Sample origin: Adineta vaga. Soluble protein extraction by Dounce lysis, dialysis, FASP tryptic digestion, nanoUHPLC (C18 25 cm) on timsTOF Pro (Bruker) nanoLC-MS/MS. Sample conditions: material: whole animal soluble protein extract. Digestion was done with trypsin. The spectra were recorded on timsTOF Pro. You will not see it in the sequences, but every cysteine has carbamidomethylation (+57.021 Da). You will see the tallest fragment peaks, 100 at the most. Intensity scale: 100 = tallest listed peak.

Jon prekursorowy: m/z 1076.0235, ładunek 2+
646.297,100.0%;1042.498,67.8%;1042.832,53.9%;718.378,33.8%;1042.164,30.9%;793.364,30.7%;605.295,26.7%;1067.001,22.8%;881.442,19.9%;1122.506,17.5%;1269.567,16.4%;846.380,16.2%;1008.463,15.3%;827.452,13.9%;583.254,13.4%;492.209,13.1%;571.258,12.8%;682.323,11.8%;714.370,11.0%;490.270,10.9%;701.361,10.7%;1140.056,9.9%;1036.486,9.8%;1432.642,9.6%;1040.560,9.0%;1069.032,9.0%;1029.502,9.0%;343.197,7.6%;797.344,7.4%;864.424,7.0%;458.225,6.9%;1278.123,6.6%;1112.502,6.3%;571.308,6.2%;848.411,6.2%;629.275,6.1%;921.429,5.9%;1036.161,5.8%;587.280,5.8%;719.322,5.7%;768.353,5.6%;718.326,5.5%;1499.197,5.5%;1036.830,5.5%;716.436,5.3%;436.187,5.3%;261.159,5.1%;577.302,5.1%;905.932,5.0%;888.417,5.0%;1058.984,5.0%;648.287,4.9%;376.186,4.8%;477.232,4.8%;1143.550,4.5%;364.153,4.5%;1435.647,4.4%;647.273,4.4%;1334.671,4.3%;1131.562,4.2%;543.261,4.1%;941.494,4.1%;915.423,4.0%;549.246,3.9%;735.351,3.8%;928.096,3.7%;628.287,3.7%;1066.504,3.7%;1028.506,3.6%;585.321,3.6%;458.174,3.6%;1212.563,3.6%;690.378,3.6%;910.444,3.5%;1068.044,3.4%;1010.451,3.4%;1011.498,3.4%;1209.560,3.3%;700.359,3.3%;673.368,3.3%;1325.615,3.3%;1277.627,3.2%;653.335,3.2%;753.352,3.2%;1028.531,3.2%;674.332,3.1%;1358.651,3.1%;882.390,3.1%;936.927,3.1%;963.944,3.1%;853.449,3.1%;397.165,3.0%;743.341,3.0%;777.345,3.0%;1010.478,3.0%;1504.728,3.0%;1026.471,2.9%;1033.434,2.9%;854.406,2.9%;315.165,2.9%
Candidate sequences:
1. IFDTQLYFDSKFPCQNK 99%
Chemical formula: C99H143N23O29S
Monoisotopic mass: 2150.0143 Da
Precursor error: +8.4 ppm
Backbone bonds with an ion: 11 of 16
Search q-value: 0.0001
Stretches of unproven order: I1-F2, S10-K11, C14-K17
Assigned peaks:
549.246  y(4)
646.297  y(5) +P
793.364  y(6) +F
888.417  y(14) 2+
261.159  b(2) +IF
376.186  b(3) +D
477.232  b(4) +T
605.295  b(5) +Q
718.378  b(6) +L
881.442  b(7) +Y
1028.506  b(8) +F
1143.550  b(9) +D
1358.651  b(11) +SK
629.275  y(5)-NH3
587.280  b(5)-H2O
700.359  b(6)-H2O
701.361  b(6)-NH3
864.424  b(7)-NH3
1010.478  b(8)-H2O
1011.498  b(8)-NH3
1212.563  b(10)-H2O
936.927  b(15)-H2O 2+
690.378  a(6)
853.449  a(7)
1067.001  precursor-H2O 2+
343.197  TQL internal
364.153  FDT internal
458.225  DTQL internal
492.209  FDTQ internal